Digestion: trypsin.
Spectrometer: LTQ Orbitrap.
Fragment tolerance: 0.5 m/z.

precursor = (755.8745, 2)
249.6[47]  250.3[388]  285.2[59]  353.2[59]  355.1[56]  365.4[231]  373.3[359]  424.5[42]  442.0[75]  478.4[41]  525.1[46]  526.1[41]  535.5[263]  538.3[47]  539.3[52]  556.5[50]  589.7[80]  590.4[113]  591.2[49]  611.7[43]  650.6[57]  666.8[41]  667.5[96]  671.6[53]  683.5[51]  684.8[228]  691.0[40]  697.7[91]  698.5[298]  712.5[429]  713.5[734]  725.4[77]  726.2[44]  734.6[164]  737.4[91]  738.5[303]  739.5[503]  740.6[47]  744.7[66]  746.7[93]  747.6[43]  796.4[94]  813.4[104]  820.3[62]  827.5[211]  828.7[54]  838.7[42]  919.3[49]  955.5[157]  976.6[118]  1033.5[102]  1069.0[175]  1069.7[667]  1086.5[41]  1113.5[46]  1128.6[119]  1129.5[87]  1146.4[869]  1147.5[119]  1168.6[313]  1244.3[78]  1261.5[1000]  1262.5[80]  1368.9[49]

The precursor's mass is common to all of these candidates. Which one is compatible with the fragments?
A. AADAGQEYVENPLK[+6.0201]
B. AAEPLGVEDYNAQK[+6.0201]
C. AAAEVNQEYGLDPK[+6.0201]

C. The b and y ion matches total 2 for A, 4 for B and 18 for C.

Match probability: 0.99
Fragment ions: 250.3 y(2); 365.4 y(3); 424.5 b(5)-H2O; 478.4 y(4); 535.5 y(5); 538.3 b(6)-H2O; 539.3 b(6)-NH3; 556.5 b(6); 667.5 b(7)-NH3; 698.5 y(6); 746.7 precursor-H2O++; 796.4 b(8)-NH3; 813.4 b(8); 827.5 y(7); 828.7 y(7) isotope; 955.5 y(8); 976.6 b(9); 1033.5 b(10); 1069.7 y(9); 1128.6 b(11)-H2O; 1129.5 b(11)-H2O isotope; 1146.4 b(11); 1147.5 b(11) isotope; 1168.6 y(10); 1261.5 b(12); 1262.5 b(12) isotope; 1368.9 y(12)